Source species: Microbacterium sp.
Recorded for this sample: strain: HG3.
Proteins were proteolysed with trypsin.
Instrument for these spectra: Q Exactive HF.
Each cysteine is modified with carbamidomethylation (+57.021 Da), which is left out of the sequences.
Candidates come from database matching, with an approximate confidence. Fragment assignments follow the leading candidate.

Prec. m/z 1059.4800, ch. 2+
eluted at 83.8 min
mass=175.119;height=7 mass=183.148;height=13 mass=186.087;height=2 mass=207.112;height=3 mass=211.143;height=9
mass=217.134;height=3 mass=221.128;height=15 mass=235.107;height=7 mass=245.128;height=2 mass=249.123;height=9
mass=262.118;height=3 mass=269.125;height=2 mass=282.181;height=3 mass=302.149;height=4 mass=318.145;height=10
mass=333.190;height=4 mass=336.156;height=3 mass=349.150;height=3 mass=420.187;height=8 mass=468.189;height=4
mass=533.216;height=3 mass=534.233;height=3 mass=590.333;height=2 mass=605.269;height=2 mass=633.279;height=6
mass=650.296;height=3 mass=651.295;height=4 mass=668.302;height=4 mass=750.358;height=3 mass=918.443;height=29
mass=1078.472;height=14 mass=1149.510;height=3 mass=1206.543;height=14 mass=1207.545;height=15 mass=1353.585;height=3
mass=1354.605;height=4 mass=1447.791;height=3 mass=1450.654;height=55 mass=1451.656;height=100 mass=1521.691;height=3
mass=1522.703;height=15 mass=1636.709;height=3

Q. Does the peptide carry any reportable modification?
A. Negative.

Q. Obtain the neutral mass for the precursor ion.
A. Applying (m/z − 1.00728) × 2 yields 2116.945 Da.

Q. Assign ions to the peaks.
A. 175.12 (y1 +R), 333.19 (y3 +GT), 590.33 (y6 +SGL), 750.36 (y7 +C), 918.44 (y9 +PA), 1078.47 (y10 +C), 1149.51 (y11 +A), 1206.54 (y12 +G), 1353.59 (y13 +F), 1450.65 (y14 +P), 1521.69 (y15 +A), 249.12 (b2 +TF), 336.16 (b3 +S), 668.30 (b6 +FNA), 318.15 (b3-H2O), 650.30 (b6-H2O), 221.13 (a2), 186.09 (int(NA)), 207.11 (int(FS-CO)), 217.13 (int(PF-CO)), 235.11 (int(FS)), 245.13 (int(PF)), 262.12 (int(FN)), 302.15 (int(PFG)), 349.15 (int(SFN)), 420.19 (int(SFNA)), 533.22 (int(PFGAC)), 1207.55 (y12 isotope)

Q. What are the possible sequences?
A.
- TFSFNAPFGACPACSGLGTR (99%)